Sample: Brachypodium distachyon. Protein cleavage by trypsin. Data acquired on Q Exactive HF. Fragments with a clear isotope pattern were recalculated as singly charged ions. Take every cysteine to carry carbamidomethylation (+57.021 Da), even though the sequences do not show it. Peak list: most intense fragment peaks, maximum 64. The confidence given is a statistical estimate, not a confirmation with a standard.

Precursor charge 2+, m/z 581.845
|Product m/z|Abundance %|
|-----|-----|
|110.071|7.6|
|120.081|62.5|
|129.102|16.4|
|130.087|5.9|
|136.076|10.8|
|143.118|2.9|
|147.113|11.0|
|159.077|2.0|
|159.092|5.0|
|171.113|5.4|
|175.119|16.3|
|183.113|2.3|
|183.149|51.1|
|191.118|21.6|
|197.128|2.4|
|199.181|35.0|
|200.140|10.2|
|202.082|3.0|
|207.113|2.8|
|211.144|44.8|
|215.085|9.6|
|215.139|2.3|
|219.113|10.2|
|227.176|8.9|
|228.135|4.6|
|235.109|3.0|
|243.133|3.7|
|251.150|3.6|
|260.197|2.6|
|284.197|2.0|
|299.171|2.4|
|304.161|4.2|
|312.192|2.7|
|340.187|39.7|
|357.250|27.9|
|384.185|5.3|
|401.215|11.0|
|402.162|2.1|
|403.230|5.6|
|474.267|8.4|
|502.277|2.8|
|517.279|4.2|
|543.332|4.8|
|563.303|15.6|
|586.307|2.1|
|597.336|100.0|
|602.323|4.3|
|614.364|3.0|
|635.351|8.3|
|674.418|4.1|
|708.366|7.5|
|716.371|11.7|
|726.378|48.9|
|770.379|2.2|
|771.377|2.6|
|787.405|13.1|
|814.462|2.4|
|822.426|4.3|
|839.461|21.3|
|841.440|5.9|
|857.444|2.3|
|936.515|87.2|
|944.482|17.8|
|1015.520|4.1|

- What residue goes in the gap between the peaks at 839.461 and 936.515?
  The observed gap, 97.054, agrees with the residue mass of proline (P), 97.053.

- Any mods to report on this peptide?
  No.

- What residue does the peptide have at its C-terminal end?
  R = arginine.

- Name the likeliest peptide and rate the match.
  - IIPLEPVPER (99%)

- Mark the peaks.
  175.119 = y1, 183.149 = internal IP-CO, 197.128 = internal PV, 199.181 = a2, 211.144 = internal IP, 215.139 = internal LE-CO, 227.176 = b2, 243.133 = internal LE, 299.171 = y5++, 304.161 = y2, 340.187 = internal PLE, 384.185 = y3-NH3, 401.215 = y3, 597.336 = y5, 708.366 = y6-H2O, 726.378 = y6, 839.461 = y7, 936.515 = y8

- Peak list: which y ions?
  y1, y2, y3, y5, y6, y7 and y8.

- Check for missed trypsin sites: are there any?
  No site was missed.

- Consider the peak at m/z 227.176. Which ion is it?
  The signal at m/z 227.176 corresponds to b2, namely the first 2 residues (II), charge 1+.